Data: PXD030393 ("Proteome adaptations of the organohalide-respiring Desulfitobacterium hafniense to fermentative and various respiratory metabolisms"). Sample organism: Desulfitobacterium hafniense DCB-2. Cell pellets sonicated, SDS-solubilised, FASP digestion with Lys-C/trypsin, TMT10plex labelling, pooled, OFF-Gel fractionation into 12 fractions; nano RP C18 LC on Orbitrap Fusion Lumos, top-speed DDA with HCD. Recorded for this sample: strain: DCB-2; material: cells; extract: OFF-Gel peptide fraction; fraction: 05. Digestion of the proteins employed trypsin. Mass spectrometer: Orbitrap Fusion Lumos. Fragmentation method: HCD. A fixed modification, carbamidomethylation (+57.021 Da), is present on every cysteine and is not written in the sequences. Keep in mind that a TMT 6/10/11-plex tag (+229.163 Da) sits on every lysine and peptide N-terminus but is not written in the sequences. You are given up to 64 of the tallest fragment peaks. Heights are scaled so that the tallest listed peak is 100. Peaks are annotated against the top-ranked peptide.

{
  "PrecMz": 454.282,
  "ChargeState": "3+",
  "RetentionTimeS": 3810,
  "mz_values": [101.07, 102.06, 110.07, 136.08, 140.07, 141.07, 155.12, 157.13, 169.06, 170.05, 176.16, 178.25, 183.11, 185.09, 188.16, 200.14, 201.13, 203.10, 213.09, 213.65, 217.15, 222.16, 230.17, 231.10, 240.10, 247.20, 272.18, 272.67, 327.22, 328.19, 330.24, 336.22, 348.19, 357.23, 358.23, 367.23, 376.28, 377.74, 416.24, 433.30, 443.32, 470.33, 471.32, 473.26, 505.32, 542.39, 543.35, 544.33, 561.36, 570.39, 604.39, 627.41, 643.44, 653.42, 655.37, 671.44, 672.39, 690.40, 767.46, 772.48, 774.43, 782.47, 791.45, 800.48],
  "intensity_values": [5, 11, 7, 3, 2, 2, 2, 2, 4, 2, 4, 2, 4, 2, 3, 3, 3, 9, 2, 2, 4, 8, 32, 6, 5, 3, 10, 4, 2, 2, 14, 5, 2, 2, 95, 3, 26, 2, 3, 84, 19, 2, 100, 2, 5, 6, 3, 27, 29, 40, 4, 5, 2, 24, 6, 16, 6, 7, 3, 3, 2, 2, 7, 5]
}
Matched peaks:
mz,ion
376.28,y1 +K
433.30,y2 +G
217.15,y2^2+
561.36,y3 +Q
690.40,y4 +E
791.45,y5 +T
358.23,b1 +Q
471.32,b2 +I
570.39,b3 +V
671.44,b4 +T
800.48,b5 +E
543.35,y3-18
544.33,y3-17
272.67,y3-17^2+
672.39,y4-18
774.43,y5-17
653.42,b4-18
782.47,b5-18
330.24,a1
443.32,a2
542.39,a3
643.44,a4
772.48,a5
183.11,int. VT-18
201.13,int. VT
203.10,int. TE-28
213.09,int. TE-18
231.10,int. TE
101.07,Q immonium
102.06,E immonium
230.17,whole tag
ID: QIVTEQGK
Est. probability: 99%
Next best: n/a
Modified residues: only the fixed ones | Bond coverage: 7 of 7 | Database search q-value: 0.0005 | Protein: YlqD protein (Dhaf_0734, B8FW12) | Protein positions: 14-21 | Species: Desulfitobacterium hafniense